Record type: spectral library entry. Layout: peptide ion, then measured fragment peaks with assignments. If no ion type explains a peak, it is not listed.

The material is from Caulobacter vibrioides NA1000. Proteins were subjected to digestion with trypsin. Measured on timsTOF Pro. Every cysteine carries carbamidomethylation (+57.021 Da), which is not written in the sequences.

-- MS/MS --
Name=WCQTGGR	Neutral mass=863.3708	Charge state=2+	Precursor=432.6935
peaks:
678.296 | 100 [y6]
518.268 | 92 [y5]
501.242 | 41 [y5-NH3]
500.255 | 15 [y5-H2O]
458.149 | 20 [b3-NH3]
390.207 | 12 [y4]
289.165 | 41 [y3]
How sure: confident

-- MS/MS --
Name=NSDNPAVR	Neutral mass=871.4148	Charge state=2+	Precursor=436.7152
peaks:
758.375 | 65 [y7]
741.360 | 7 [y7-NH3]
671.351 | 40 [y6]
654.310 | 9 [y6-NH3]
556.322 | 93 [y5]
539.291 | 9 [y5-NH3]
442.277 | 100 [y4]
425.252 | 8 [y4-NH3]
345.218 | 8 [y3]
317.110 | 8 [b3]
274.186 | 14 [y2]
How sure: confident

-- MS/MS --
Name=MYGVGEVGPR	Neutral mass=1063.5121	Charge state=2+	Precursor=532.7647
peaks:
933.478 | 32 [y9]
915.467 | 2 [y9-H2O]
770.413 | 100 [y8]
713.391 | 8 [y7]
614.324 | 54 [y6]
597.297 | 2 [y6-NH3]
557.303 | 5 [y5]
467.241 | 4 [y9++]
428.261 | 10 [y4]
357.199 | 3 [y7++]
352.133 | 16 [b3]
329.192 | 6 [y3]
312.166 | 4 [y3-NH3]
295.113 | 8 [b2]
267.114 | 34 [a2]
How sure: confident